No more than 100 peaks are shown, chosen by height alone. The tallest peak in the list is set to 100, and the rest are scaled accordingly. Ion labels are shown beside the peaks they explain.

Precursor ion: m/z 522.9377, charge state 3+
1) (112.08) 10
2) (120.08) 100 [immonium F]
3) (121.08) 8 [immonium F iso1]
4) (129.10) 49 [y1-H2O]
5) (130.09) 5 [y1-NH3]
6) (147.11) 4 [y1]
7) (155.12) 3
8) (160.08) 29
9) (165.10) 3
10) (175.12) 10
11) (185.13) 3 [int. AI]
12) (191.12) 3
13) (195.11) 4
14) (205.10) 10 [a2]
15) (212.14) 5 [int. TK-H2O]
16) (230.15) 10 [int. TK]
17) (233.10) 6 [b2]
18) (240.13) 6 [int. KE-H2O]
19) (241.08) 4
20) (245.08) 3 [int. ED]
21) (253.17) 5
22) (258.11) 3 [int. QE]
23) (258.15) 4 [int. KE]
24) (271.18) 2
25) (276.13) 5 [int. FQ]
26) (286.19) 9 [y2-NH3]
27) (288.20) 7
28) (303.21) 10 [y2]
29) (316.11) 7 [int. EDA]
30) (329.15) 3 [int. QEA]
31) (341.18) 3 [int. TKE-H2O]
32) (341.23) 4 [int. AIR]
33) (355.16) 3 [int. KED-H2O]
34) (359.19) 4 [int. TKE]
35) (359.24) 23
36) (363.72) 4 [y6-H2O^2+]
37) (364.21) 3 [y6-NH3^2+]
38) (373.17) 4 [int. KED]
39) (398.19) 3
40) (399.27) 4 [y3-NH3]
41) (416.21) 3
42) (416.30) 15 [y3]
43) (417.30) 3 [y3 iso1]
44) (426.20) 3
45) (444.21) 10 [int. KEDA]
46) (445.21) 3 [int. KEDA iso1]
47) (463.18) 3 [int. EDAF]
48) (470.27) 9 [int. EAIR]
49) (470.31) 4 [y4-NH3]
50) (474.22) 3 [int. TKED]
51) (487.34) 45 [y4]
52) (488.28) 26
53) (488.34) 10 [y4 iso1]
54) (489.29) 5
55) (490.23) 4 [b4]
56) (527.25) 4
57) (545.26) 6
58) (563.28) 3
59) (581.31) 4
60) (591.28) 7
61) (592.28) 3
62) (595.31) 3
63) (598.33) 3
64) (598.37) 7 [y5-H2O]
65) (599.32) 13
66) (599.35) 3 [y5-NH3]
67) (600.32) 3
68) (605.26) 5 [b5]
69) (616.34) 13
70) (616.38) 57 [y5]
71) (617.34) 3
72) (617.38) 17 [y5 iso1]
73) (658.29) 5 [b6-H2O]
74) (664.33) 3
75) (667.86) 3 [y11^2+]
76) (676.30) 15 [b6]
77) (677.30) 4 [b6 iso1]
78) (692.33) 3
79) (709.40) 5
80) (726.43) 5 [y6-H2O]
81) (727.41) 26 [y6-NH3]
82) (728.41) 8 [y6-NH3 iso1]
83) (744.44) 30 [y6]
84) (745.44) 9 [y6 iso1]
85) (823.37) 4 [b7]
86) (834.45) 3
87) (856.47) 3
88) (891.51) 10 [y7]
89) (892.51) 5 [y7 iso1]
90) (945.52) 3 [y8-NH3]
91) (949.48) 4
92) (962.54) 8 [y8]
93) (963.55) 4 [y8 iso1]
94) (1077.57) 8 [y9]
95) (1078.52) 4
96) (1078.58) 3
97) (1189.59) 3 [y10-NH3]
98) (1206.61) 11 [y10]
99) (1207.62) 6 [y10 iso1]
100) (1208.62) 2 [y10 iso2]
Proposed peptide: MTKEDAFQEAIRK
Match confidence: 0.99
Runners-up: none
Modified residues: none; Elemental formula: C67H111N19O22S; Theoretical neutral mass: 1565.7872 Da; Precursor error: +2.6 ppm; Matched intensity: 73%; Bond coverage: 11 of 12; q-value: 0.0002; Organism: Mus musculus

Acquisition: Organism of origin: Mus musculus. Protease for the digest: trypsin. Tandem mass spectra were obtained on Q Exactive HF by means of HCD fragmentation.